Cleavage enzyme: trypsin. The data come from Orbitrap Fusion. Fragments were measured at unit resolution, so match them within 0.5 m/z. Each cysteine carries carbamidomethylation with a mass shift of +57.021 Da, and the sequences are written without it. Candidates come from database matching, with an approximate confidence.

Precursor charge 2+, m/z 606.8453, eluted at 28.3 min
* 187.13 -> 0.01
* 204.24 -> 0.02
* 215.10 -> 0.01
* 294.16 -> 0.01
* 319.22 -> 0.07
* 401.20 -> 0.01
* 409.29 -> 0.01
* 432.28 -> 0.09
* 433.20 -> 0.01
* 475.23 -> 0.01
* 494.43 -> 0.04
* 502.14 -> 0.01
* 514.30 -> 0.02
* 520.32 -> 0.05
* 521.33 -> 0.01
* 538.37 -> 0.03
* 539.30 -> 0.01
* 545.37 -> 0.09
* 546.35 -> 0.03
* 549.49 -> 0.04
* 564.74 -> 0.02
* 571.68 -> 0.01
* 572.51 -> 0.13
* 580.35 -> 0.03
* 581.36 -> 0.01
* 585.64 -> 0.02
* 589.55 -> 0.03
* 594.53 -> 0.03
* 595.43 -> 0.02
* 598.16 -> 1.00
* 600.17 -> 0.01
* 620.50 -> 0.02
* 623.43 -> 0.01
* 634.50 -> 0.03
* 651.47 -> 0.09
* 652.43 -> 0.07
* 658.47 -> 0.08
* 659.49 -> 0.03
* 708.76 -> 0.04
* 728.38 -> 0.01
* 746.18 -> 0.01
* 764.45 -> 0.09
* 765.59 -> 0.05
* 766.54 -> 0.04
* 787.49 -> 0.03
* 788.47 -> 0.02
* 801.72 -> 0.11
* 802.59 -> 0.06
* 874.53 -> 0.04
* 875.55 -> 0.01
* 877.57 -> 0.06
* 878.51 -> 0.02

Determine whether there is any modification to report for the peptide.
Modifications to report: none.

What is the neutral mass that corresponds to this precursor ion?
Result 1211.676 Da; calc: (m/z − 1.00728) × 2.

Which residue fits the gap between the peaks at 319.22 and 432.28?
With a residue mass of 113.08, leucine or isoleucine (L/I) matches the gap of 113.06.

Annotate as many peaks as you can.
y2+ +GK = 204.24, y3+ +D = 319.22, y4+ +I = 432.28, y5+ +I = 545.37, y6+ +I = 658.47, y7+ +E = 787.49, y8+ +S = 874.53, y9++ +L = 494.43, b5-NH3+ = 538.37, b6-NH3+ = 651.47, b7-NH3+ = 764.45, b8-NH3+ = 877.57, precursor-H2O++ = 598.16, y4+ isotope = 433.20, b5-NH3+ isotope = 539.30, y5+ isotope = 546.35, y6+ isotope = 659.49, b7-NH3+ isotope = 765.59, y7+ isotope = 788.47, y8+ isotope = 875.55, b8-NH3+ isotope = 878.51

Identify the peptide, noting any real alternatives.
QPLSEIIIDGK [near certain, 99%]

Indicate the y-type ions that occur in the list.
y2, y3, y4, y5, y6, y7, y8 and y9.

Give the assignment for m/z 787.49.
At m/z 787.49 the ion is y7+, which denotes the last 7 residues (EIIIDGK), charge 1+.